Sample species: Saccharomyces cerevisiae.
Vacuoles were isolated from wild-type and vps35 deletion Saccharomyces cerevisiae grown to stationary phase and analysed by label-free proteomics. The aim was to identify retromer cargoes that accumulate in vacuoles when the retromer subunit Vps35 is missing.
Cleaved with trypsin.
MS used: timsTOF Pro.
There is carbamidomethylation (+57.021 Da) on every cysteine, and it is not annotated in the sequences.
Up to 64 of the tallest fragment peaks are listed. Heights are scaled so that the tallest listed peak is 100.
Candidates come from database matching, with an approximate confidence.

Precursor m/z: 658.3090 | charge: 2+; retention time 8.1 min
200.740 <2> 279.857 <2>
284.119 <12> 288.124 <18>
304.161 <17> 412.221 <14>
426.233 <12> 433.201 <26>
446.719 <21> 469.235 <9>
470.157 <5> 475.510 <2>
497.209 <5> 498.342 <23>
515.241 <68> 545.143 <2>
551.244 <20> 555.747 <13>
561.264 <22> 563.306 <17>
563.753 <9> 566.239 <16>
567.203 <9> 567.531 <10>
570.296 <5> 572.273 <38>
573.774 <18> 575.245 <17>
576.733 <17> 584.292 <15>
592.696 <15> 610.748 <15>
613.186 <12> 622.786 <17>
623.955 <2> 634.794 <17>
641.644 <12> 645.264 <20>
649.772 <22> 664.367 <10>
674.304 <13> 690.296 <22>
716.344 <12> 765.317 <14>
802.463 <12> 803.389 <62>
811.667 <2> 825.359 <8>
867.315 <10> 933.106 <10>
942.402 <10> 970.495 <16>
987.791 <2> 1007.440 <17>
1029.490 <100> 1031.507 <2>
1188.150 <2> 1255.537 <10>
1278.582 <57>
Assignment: ATNPEIEQEER, probability 0.99
Modified residues: none; Elemental formula: C53H86N16O23; Mass error: -1.3 ppm; Backbone bonds with an ion: 8 of 10; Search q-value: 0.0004; Taxon: Saccharomyces cerevisiae; Observed mass: 1314.603 Da; Order not shown by the fragments: P4-E5, E10-R11
Assignments: 1029.490: y8; 515.241: y8²⁺; 803.389: y6; 572.273: y9²⁺; 433.201: y3; 561.264: y4; 690.296: y5; 304.161: y2; 622.786: y10²⁺; 563.753: y9-NH3²⁺